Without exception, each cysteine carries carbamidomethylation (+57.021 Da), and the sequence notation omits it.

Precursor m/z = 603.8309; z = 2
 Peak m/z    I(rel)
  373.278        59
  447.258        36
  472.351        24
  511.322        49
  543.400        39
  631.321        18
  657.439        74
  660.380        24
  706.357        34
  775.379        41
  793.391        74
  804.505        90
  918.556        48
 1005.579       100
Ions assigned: 373.278 = y3 +ILK, 472.351 = y4 +V, 543.400 = y5 +A, 657.439 = y6 +N, 804.505 = y7 +F, 918.556 = y8 +N, 1005.579 = y9 +S
Putative peptide: SNSNFNAVILK (99%)
Modifications: none; Chemical formula: C53H87N15O17; Share of listed intensity explained: 61%; Precursor neutral mass: 1205.647 Da

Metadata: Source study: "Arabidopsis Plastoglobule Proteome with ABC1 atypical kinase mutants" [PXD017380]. Derived from Arabidopsis thaliana. Sample conditions: strain: Col-0; time: 2.5 weeks growth; medium: soil, 16 hour photoperiod. Digestion of the proteins employed trypsin. Spectra were acquired on Q Exactive.